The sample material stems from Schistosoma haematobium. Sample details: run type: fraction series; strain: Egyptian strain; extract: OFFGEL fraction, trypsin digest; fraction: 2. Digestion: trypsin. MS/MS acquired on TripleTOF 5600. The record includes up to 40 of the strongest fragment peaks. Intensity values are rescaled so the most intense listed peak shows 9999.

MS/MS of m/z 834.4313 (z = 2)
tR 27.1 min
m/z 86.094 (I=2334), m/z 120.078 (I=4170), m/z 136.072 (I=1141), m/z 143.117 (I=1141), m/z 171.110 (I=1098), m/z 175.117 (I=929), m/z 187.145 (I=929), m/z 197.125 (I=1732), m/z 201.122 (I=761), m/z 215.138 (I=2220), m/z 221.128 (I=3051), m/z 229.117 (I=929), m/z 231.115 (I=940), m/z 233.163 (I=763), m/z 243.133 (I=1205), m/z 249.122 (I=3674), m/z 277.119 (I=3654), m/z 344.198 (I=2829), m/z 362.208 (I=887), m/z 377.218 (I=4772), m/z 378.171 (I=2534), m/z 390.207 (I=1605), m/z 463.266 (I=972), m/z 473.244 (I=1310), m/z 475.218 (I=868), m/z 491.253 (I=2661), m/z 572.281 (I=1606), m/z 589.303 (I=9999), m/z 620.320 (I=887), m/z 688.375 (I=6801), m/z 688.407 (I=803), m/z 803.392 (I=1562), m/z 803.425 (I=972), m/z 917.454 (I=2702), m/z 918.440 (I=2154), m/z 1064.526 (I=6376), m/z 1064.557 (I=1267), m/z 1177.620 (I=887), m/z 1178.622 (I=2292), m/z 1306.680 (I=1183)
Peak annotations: 175.12 -> y1, 377.22 -> y3, 589.30 -> y5, 688.38 -> y6, 803.39 -> y7, 917.45 -> y8, 1064.53 -> y9, 1177.62 -> y10, 1306.68 -> y11, 215.14 -> b2, 362.21 -> b3, 491.25 -> b4, 475.22 -> y4-NH3, 572.28 -> y5-NH3, 197.13 -> b2-H2O, 344.20 -> b3-H2O, 473.24 -> b4-H2O, 187.15 -> a2, 463.27 -> a4, 221.13 -> internal TF-CO, 231.12 -> internal TF-H2O, 243.13 -> internal EL, 249.12 -> internal TF, 277.12 -> internal FE, 378.17 -> internal TFE, 390.21 -> internal FEL, 86.09 -> imm L/I
ID: ITFELFNDVPDTTR (99%)
Modifications: none
Error: +16.7 ppm
Intensity explained: 79%
Bonds covered: 10 of 13
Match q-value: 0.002
Species: Schistosoma haematobium
Residues the ladder does not order: I1-T2, P10-D11